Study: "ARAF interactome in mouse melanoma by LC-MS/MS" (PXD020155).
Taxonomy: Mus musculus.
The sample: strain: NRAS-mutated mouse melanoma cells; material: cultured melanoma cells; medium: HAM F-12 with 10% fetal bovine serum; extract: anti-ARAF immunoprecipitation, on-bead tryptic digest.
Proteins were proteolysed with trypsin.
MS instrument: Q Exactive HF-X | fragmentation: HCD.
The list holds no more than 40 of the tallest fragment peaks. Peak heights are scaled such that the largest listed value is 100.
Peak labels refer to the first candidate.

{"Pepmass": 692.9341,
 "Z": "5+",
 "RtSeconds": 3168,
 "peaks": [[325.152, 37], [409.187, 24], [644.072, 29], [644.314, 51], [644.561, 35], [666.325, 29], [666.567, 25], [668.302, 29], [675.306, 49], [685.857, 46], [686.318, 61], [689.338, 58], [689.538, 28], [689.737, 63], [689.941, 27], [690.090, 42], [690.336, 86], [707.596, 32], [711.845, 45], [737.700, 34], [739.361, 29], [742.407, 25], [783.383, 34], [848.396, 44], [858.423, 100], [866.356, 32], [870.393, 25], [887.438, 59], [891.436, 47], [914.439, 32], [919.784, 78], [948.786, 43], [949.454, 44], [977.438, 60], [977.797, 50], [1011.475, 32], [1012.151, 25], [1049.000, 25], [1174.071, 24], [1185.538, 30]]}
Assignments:
| m/z | ion |
|---|---|
| 848.396 | y8 |
| 977.438 | y9 +E |
| 1185.538 | y11 +HA |
| 1049.000 | y19^2 |
| 1174.071 | y21^2 +HL |
| 858.423 | y23^3 +PE |
| 887.438 | y24^3 +S |
| 919.784 | y25^3 +P |
| 948.786 | y26^3 +S |
| 977.797 | y27^3 +S |
| 1011.475 | y28^3 +T |
| 739.361 | b14^2 |
| 325.152 | b3-NH3 |
| 686.318 | b7-H2O |
| 870.393 | b9-H2O |
| 689.338 | parent-H2O^5 |
| 689.538 | parent-NH3^5 |
| 689.737 | parent-NH3^5+i |
| 689.941 | parent-NH3^5+2i |
Best match: QVNSTSSPSPEHLLAEDRVLDHAEENNAAMAK
Estimated probability: 0.90
Not ruled out: none in contention
Mods: none; Molecular formula: C143H230N44O54S; Monoisotopic mass: 3459.6325 Da; Error: +0.5 ppm; Matched intensity: 52%; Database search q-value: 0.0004; Residues the ladder does not order: Q1-S4, P10-E11, H12-L13, A15-D21, H22-A23, E25-K32